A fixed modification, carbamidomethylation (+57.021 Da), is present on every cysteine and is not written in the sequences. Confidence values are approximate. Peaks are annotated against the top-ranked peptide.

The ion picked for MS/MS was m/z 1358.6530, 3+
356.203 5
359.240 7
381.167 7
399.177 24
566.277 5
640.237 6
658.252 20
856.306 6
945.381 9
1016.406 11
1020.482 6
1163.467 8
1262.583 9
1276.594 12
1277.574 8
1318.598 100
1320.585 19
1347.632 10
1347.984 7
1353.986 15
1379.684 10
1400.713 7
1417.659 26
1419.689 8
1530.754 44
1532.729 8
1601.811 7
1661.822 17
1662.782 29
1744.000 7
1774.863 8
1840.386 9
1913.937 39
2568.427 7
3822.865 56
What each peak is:
m/z 359.240: y3 +LAR
m/z 1318.598: y12
m/z 1417.659: y13 +V
m/z 1530.754: y14 +L
m/z 1774.863: y16 +LM
m/z 3822.865: y35
m/z 399.177: b3 +HNF
m/z 658.252: b6 +SGD
m/z 945.381: b9 +ESA
m/z 1016.406: b10 +A
m/z 1163.467: b11 +F
m/z 381.167: b3-H2O
m/z 640.237: b6-H2O
m/z 856.306: b8-H2O
Best hit: HNFSGDESAAFLANMDTLKIHLMLVGGNYMGNHELAR
Reliability: probable, 90%
Also possible: none close
Modified residues: none | Calculated mass: 4072.9346 Da | Matched intensity: 57% | From protein: Uncharacterized protein (NVIE_014250, A0A060HK41) | Residues whose order the peaks leave open: H1-N2, S4-D6, E7-A9, L12-H21, L22-M23, G26-E34, L35-R37

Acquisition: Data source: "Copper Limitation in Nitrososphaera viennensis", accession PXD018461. The sample material stems from Nitrososphaera viennensis EN76. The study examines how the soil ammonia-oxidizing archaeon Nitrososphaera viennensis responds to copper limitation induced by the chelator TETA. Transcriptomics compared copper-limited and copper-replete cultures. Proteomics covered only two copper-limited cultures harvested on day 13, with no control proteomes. Experimental condition: strain: EN76; material: cells; treatment: copper limitation (TETA chelator); time: 13 days; extract: TRIzol protein extract. Peptides were generated by digestion with trypsin. MS instrument: Q Exactive Plus. The software merged each recognised isotope cluster into one peak at charge 1.